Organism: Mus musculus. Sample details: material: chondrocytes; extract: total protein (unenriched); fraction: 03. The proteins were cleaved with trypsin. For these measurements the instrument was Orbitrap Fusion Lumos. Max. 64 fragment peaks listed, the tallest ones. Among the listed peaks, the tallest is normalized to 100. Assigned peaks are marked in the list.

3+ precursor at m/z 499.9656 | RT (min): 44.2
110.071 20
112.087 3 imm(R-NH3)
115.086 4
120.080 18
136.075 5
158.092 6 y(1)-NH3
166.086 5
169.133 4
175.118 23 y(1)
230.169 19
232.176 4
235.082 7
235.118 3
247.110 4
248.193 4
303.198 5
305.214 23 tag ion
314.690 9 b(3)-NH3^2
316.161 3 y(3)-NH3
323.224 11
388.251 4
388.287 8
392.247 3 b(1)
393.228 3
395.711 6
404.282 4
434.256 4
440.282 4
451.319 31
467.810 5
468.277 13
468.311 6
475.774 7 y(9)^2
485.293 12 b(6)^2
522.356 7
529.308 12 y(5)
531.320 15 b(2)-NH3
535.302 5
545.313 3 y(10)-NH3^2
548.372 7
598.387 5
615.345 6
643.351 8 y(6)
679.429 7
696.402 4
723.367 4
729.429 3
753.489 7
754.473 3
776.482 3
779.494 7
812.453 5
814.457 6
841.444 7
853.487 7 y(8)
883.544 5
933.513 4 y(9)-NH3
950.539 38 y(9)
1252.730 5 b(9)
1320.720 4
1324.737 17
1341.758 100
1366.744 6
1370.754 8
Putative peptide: [TMTpro]-SRPPLNPVSAR
Confidence in the match: firm, 99%
PTMs: a TMTpro tag on the N-terminus
Monoisotopic mass: 1496.8748 Da
Precursor mass error: +0.1 ppm
Explained intensity: 30%
Bond coverage: 7 of 10
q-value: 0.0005
Protein match: Protein spire homolog 1 (Spire1, Q52KF3)
Location: 189-199
Taxon: Mus musculus